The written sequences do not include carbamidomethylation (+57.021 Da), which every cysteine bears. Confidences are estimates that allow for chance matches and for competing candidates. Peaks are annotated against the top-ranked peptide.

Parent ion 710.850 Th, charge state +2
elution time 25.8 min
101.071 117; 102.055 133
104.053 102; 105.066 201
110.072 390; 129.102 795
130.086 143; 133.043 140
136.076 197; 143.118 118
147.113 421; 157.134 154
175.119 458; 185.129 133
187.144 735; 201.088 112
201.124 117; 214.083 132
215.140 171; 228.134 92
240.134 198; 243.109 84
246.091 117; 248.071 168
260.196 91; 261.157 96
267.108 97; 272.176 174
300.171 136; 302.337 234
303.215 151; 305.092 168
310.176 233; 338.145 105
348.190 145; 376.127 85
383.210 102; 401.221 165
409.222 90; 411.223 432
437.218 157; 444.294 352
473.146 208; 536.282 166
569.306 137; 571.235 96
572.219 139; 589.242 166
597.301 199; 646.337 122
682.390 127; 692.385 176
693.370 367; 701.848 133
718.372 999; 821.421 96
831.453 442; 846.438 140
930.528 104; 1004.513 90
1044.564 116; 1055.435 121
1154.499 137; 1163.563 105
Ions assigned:
147.113,y1 +K
718.372,y8
831.453,y9 +I
930.528,y10 +V
1044.564,y11 +N
248.071,b2 +SC
305.092,b3 +G
376.127,b4 +A
589.242,b6 +NV
129.102,y1-H2O
130.086,y1-NH3
201.124,y2-NH3
473.146,b5-NH3
571.235,b6-H2O
572.219,b6-NH3
701.848,precursor-NH3^2
243.109,int(GAN)
133.043,imm C(cam)
Candidate peptides:
* SCGANVIPSSTGAAK with an M+1 precursor (prob. 90%)
Theoretical neutral mass: 1418.6824 Da; Backbone bonds with an ion: 7 of 14

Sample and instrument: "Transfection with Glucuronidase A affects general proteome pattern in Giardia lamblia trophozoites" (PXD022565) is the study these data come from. Biological source: Giardia duodenalis assemblage B. Recorded for this sample: strain: WBC6; material: trophozoites; genotype: wild type (untransfected); medium: modified TYI-S-33. Proteins were proteolysed with trypsin. Spectra were acquired by HCD fragmentation; the instrument was Q Exactive HF.